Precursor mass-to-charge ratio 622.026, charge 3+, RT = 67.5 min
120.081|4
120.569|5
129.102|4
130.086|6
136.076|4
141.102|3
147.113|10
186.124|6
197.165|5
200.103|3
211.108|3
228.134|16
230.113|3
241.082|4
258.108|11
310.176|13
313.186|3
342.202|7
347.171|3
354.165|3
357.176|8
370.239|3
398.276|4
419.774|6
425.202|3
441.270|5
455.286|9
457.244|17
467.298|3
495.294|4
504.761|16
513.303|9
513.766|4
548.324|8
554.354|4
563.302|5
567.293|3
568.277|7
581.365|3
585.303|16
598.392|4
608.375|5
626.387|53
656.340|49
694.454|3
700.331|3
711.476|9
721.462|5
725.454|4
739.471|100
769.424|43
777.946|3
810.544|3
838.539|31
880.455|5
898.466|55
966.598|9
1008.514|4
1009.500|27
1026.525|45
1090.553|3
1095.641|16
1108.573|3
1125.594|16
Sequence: K[Carbamidomethyl]VIDLIVQELAQFYK
Confidence in the match: 65%
Other contenders: [Carbamidomethyl]-KVIDLIVQELAQFYK (confidence 20%)
Too few site-determining ions to place the modification firmly.
Protein's organism: Caenorhabditis elegans
Annotation (first sequence):
- 120.081: Imm-F
- 129.102: y1-H2O
- 130.086: y1-NH3
- 136.076: Imm-Y
- 147.113: y1
- 200.103: internal AQ
- 228.134: internal VQ
- 230.113: internal QE-CO
- 258.108: internal QE
- 310.176: y2
- 313.186: internal LAQ
- 342.202: internal IDL
- 347.171: internal AQF
- 357.176: internal VQE
- 370.239: b6^2+
- 398.276: b3
- 419.774: b7^2+
- 441.270: internal VIDL
- 455.286: internal IDLI
- 457.244: y3
- 495.294: b4-H2O
- 504.761: y8-H2O^2+
- 513.303: b4
- 513.766: y8^2+
- 548.324: b9^2+
- 563.302: y9^2+
- 567.293: y4-H2O
- 568.277: y4-NH3
- 585.303: y4
- 598.392: a5
- 608.375: b5-H2O
- 626.387: b5
- 656.340: y5
- 711.476: a6
- 721.462: b6-H2O
- 739.471: b6
- 769.424: y6
- 777.946: b13^2+
- 810.544: a7
- 838.539: b7
- 880.455: y7-H2O
- 898.466: y7
- 966.598: b8
- 1008.514: y8-H2O
- 1009.500: y8-NH3
- 1026.525: y8
- 1095.641: b9
- 1108.573: y9-NH3
- 1125.594: y9

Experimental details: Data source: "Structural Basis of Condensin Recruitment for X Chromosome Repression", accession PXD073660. Species of origin: Caenorhabditis elegans. Proteins were proteolysed with trypsin. The data come from Orbitrap Ascend.